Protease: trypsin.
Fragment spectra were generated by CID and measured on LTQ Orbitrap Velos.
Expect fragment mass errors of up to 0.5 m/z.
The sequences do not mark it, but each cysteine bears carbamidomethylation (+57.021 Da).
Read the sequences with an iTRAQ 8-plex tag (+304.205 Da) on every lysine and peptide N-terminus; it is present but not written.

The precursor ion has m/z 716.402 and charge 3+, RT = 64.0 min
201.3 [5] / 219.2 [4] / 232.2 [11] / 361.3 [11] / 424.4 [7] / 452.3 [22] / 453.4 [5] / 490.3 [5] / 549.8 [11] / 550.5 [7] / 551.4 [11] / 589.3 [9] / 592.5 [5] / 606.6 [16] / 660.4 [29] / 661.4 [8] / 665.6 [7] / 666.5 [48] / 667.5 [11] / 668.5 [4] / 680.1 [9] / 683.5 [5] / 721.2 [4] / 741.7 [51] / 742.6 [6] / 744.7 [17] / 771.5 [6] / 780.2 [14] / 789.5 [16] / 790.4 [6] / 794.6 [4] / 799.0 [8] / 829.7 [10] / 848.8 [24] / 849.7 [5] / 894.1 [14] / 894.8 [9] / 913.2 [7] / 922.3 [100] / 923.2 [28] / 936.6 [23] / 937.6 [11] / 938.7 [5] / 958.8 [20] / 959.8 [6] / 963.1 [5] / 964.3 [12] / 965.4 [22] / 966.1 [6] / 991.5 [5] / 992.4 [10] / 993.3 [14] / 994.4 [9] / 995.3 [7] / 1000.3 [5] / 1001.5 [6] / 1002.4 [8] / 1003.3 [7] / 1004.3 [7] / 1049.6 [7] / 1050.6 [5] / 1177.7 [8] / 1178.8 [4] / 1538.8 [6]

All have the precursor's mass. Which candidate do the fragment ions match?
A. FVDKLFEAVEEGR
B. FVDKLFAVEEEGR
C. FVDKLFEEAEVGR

A
b and y ions matched in the spectrum: 22 for A, 18 for B and 16 for C.

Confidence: near certain
Marked peaks: [(232.2, "y2"), (361.3, "y3"), (424.4, "a1"), (452.3, "b1"), (453.4, "b1 isotope"), (490.3, "y4"), (549.8, "b4++"), (551.4, "b2"), (589.3, "y5"), (606.6, "b5++"), (660.4, "y6"), (661.4, "y6 isotope"), (666.5, "b3"), (667.5, "b3 isotope"), (680.1, "b6++"), (741.7, "y10++"), (744.7, "b7++"), (780.2, "b8++"), (789.5, "y7"), (790.4, "y7 isotope"), (799.0, "y11++"), (829.7, "b9++"), (848.8, "y12++"), (894.1, "b10++"), (936.6, "y8"), (937.6, "y8 isotope"), (958.8, "b11++"), (1049.6, "y9"), (1050.6, "y9 isotope")]